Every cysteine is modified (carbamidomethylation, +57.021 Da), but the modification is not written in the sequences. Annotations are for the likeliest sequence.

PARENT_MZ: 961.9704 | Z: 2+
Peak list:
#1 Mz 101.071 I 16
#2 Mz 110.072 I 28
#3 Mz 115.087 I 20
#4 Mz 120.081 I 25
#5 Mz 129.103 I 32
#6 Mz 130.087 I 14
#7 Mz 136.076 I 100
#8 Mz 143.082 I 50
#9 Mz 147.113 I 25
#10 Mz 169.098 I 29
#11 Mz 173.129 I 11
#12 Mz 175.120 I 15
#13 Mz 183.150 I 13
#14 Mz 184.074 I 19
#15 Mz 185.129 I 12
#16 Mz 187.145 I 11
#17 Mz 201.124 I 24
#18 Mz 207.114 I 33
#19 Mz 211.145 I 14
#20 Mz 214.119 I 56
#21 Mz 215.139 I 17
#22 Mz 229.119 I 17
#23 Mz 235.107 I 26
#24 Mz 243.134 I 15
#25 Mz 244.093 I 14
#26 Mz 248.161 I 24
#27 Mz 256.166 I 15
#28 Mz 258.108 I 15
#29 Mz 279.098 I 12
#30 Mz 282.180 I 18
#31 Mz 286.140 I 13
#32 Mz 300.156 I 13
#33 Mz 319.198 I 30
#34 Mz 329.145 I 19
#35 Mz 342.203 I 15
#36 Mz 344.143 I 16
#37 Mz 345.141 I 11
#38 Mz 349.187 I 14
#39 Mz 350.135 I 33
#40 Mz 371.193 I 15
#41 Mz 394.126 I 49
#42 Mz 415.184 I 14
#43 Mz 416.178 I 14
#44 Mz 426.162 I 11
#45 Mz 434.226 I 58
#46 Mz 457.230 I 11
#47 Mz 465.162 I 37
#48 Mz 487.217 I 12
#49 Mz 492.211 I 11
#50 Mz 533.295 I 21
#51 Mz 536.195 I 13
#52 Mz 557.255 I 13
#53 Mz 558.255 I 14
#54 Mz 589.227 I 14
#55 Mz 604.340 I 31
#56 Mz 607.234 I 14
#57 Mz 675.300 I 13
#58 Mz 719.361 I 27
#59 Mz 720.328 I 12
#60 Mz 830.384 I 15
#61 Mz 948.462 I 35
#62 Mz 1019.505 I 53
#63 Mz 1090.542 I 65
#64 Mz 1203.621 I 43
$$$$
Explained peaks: 147.113: y1 | 248.161: y2 | 319.198: y3 | 434.226: y4 | 533.295: y5 | 604.340: y6 | 719.361: y7 | 948.462: y9 | 1019.505: y10 | 1090.542: y11 | 1203.621: y12 | 143.082: b2 | 214.119: b3 | 492.211: b5 | 607.234: b6 | 720.328: b7 | 129.103: y1-18 | 130.087: y1-17 | 830.384: y8-17 | 589.227: b6-18 | 115.087: a2 | 185.129: internal LA | 201.124: internal DI-28 | 207.114: internal AY-28 | 229.119: internal DI | 235.107: internal AY | 244.093: internal QD | 256.166: internal LAA | 279.098: internal YD | 286.140: internal DAV | 342.203: internal DIL | 345.141: internal TQD | 350.135: internal AYD | 394.126: internal YDD | 416.178: internal ATQD | 457.230: internal DDIL | 465.162: internal AYDD | 101.071: immonium Q | 136.076: immonium Y
Peptide call: AAAYDDILAATQDAVDATK
Probability: 99%
Could also be: n/a
Modifications: none
Error: -0.3 ppm
Share of listed intensity explained: 73%
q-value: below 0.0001
From protein: Signal recognition particle subunit SRP68 (NCU10927, A7UWE1)
Protein positions: 298-316
Observed mass: 1921.926 Da

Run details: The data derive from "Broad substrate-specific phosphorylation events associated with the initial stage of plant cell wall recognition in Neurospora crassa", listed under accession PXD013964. Species of origin: Neurospora crassa. The sample: strain: FGSC 2489; genotype: wild type; medium: Vogel's salts, pre-grown on 2% sucrose; treatment: cellobiose; dose: 0.5%; time: 2 minute. Proteins were proteolysed with trypsin. MS used: Q Exactive.